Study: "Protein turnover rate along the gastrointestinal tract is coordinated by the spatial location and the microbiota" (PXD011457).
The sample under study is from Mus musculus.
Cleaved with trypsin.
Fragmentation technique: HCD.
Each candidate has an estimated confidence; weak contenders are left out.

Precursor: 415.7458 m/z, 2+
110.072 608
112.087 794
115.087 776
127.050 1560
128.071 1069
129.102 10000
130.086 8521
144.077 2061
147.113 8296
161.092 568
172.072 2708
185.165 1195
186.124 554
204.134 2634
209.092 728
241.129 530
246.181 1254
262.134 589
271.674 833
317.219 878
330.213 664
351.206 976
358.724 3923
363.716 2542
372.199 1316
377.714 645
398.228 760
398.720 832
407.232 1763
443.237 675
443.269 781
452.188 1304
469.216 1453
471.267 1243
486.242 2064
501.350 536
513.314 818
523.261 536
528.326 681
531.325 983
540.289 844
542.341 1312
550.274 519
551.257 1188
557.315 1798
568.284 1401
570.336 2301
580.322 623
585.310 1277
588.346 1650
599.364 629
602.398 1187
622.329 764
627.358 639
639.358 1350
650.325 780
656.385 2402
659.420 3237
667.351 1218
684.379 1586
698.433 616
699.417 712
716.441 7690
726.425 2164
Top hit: NGGTRVVK (0.99)
Modifications: none
Theoretical neutral mass: 829.4770 Da
Mass error: +0.1 ppm
Backbone bonds with an ion: 7 of 7
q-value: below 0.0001
Measured neutral mass: 829.477 Da
Order not shown by the fragments: none
Peak assignments: imm R-NH3 (112.087), y1-H2O (129.102), y1-NH3 (130.086), a2 (144.077), y1 (147.113), b2 (172.072), y2 (246.181), y6++ (330.213), y7++ (358.724), internal GGTR (372.199), parent-NH3++ (407.232), b5-NH3 (469.216), b5 (486.242), y4 (501.350), a6 (557.315), b6-NH3 (568.284), b6 (585.310), y5 (602.398), a7 (656.385), y6 (659.420), b7-NH3 (667.351), b7 (684.379), y7-H2O (698.433), y7-NH3 (699.417), y7 (716.441)